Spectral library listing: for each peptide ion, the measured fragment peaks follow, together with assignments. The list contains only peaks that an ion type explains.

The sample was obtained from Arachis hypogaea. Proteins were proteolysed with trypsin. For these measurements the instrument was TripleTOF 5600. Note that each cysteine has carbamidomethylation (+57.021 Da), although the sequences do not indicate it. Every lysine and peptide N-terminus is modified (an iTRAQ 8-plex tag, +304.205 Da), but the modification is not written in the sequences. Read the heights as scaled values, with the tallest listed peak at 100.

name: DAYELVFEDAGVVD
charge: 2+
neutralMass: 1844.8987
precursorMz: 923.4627
masses: [136.077, 233.111, 305.208, 420.236, 491.271, 654.351, 783.390, 868.460, 896.475, 995.520, 1142.613, 1271.646, 1386.650, 1457.692, 1514.715, 1613.810]
heights: [4, 7, 4, 11, 9, 7, 29, 5, 33, 100, 12, 9, 9, 12, 10, 4]
annotation: ["imm Y", "y2", "tag ion", "b1", "b2", "b3", "b4", "a5", "b5", "b6", "b7", "b8", "b9", "b10", "b11", "b12"]
Chance of being right: 99%

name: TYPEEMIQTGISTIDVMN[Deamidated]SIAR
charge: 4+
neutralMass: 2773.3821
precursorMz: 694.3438
masses: [136.075, 158.094, 175.120, 356.141, 406.254, 446.274, 541.320, 561.292, 569.316, 692.339, 795.412, 906.445, 924.446, 1027.499, 1055.521, 1168.573]
heights: [45, 18, 65, 22, 35, 100, 19, 49, 75, 50, 24, 34, 53, 15, 39, 17]
annotation: ["imm Y", "y1-NH3", "y1", "int(PEE)", "b1", "y4", "a2", "y5", "b2", "y6", "b4", "y8", "b5", "a6", "b6", "b7"]
Chance of being right: 98%

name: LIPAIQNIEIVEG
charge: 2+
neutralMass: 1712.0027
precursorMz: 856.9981
masses: [187.072, 205.083, 229.120, 243.109, 410.235, 418.296, 531.375, 699.465, 812.558, 940.608, 1054.652, 1167.726, 1296.786]
heights: [8, 5, 8, 12, 10, 80, 100, 35, 30, 9, 13, 19, 10]
annotation: ["y2-H2O", "y2", "int(VE)", "int(QN)", "int(PAIQ)", "b1", "b2", "b4", "b5", "b6", "b7", "b8", "b9"]
Chance of being right: 99%

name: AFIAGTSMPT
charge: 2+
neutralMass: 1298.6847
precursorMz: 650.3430
masses: [104.055, 199.107, 217.120, 348.253, 376.249, 495.317, 523.317, 636.398, 707.441, 764.457, 847.503, 865.522, 934.531, 952.550, 1055.580, 1065.568, 1083.574]
heights: [5, 6, 100, 3, 36, 9, 44, 3, 5, 17, 6, 6, 19, 10, 4, 15, 14]
annotation: ["imm M", "y2-H2O", "y2", "a1", "b1", "a2", "b2", "b3", "b4", "b5", "b6-H2O", "b6", "b7-H2O", "b7", "a8", "b8-H2O", "b8"]
Chance of being right: 99%